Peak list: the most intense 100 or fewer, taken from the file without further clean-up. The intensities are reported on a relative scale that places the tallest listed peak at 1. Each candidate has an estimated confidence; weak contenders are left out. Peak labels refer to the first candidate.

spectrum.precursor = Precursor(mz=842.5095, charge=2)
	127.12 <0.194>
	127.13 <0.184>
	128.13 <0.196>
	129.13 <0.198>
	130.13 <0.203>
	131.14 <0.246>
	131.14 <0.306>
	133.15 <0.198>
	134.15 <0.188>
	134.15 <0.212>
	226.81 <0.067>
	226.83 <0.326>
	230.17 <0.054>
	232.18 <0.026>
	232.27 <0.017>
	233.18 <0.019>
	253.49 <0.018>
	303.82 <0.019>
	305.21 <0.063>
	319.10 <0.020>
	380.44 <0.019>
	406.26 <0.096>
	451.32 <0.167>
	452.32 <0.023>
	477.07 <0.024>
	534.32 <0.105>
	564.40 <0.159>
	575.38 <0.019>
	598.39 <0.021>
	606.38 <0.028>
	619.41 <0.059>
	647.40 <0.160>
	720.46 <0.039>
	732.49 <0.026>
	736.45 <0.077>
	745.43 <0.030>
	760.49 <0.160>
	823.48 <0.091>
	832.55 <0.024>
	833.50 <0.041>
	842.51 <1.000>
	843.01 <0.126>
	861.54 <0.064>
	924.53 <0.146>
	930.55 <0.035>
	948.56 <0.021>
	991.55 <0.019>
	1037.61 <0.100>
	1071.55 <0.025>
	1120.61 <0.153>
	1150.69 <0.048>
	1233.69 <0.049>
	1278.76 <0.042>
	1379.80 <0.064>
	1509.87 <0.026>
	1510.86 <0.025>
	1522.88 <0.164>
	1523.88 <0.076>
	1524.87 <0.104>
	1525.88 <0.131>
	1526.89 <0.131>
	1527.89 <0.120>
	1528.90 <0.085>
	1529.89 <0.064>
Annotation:
127.12,reporter
127.13,reporter
128.13,reporter
129.13,reporter
130.13,reporter
131.14,reporter
131.14,reporter
133.15,reporter
134.15,reporter
134.15,reporter
305.21,intact tag
406.26,b1
451.32,y1
452.32,y1+i
534.32,b2
564.40,y2
619.41,a3
647.40,b3
732.49,a4
736.45,y4
760.49,b4
823.48,y5
833.50,precursor-H2O²⁺
842.51,precursor²⁺
843.01,precursor²⁺+i
861.54,b5
924.53,y6
930.55,b6-H2O
948.56,b6
1037.61,y7
1120.61,b8
1150.69,y8
1233.69,b9
1278.76,y9
First choice: [TMTpro]-TQLLTSGDLK[TMTpro] [near certain]
Chemical formula: C62[13C]14H132N14[15N]4O23; Bonds covered: 8 of 9; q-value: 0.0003; Source protein: D-Ala-D-Ala carboxypeptidase 3 (S13) family (dacB, Q6MIC0); Residues: 56-65; Precursor neutral mass: 1683.004 Da

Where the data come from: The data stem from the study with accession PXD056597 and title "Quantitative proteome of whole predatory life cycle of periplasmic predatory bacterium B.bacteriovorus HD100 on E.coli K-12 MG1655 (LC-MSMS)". Sample from Bdellovibrio bacteriovorus HD100. Experimental condition: strain: HD100 and K-12 MG1655; material: cell pellet; genotype: wild type; medium: Ca/HEPES buffer. Proteolysis: trypsin. Tandem mass spectra were obtained on Orbitrap Fusion Lumos.